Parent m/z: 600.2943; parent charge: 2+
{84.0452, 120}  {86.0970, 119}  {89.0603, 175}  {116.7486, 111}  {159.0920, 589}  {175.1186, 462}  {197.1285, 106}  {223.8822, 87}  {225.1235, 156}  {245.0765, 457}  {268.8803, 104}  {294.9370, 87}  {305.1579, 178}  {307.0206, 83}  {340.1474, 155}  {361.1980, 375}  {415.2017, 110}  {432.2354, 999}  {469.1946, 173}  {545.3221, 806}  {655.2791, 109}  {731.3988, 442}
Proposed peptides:
* (-17.03)-QLDEWLAWR 99%
Modified residues: cyclisation to pyroglutamate on the N-terminus
Chemical formula: C57H78N14O15
Monoisotopic mass: 1198.5771 Da
Precursor mass error: -2.5 ppm
Cleavages seen: 7 of 8
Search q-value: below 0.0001
Source protein: Eukaryotic translation initiation factor 3 subunit B (PRT1, A0A2J8DTU9)
Location: 682-690
Protein's organism: Verticillium dahliae
Peaks accounted for:
{84.0452, 120}[a(1)]  {86.0970, 119}[immonium L/I]  {89.0603, 175}[n/a]  {116.7486, 111}[n/a]  {159.0920, 589}[immonium W]  {175.1186, 462}[y(1)]  {197.1285, 106}[a(2)]  {223.8822, 87}[n/a]  {225.1235, 156}[b(2)]  {245.0765, 457}[internal DE]  {268.8803, 104}[n/a]  {294.9370, 87}[n/a]  {305.1579, 178}[n/a]  {307.0206, 83}[n/a]  {340.1474, 155}[b(3)]  {361.1980, 375}[y(2)]  {415.2017, 110}[n/a]  {432.2354, 999}[y(3)]  {469.1946, 173}[b(4)]  {545.3221, 806}[y(4)]  {655.2791, 109}[b(5)]  {731.3988, 442}[y(5)]

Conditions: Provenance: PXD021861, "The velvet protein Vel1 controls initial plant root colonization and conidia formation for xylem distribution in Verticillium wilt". Species sampled: Verticillium dahliae JR2. For digestion, trypsin was used. The instrument in this experiment was Q Exactive HF. The software merged each recognised isotope cluster into one peak at charge 1.